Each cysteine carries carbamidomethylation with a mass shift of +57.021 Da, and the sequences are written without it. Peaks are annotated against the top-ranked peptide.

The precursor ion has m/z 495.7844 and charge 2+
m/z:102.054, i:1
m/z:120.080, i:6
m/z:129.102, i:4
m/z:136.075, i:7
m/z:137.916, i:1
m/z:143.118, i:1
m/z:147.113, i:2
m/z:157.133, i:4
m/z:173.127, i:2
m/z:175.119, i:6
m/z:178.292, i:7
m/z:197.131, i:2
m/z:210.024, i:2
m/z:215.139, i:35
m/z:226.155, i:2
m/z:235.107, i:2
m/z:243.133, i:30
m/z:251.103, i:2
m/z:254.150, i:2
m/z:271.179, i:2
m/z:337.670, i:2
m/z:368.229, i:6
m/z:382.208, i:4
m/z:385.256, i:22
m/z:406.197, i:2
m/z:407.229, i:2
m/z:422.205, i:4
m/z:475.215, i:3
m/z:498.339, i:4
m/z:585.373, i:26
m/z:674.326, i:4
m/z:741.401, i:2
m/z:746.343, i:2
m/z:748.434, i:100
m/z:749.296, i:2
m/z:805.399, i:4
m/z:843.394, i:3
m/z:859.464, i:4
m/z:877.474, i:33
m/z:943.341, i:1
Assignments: y1 +R at 175.119, y3 +PL at 385.256, y4 +I at 498.339, y5 +S at 585.373, y6 +Y at 748.434, y7 +E at 877.474, b2 +IE at 243.133, b3 +Y at 406.197, y2-17 at 271.179, y3-17 at 368.229, y7-18 at 859.464, b4-18 at 475.215, a2 at 215.139, internal-YS at 251.103, imm(E) at 102.054, imm(Y) at 136.075
What it could be:
  IEYSIPLR	very high
Elemental formula: C46H75N11O13; Error: -0.3 ppm; Bonds covered: 6 of 7; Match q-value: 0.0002; Protein's organism: Mus musculus; Residues whose order the peaks leave open: P6-L7

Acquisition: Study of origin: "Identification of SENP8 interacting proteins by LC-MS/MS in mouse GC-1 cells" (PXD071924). Organism(s): Mus musculus. Sample conditions: strain: GC-1 spermatogonial cell line; material: cell lysate; genotype: Flag-SENP8 overexpression; extract: anti-Flag immunoprecipitation, in-gel digest. The proteins underwent trypsin digestion. Acquisition instrument: Orbitrap Fusion Lumos. Where isotope peaks gave a fragment's charge, it was converted to its singly charged m/z.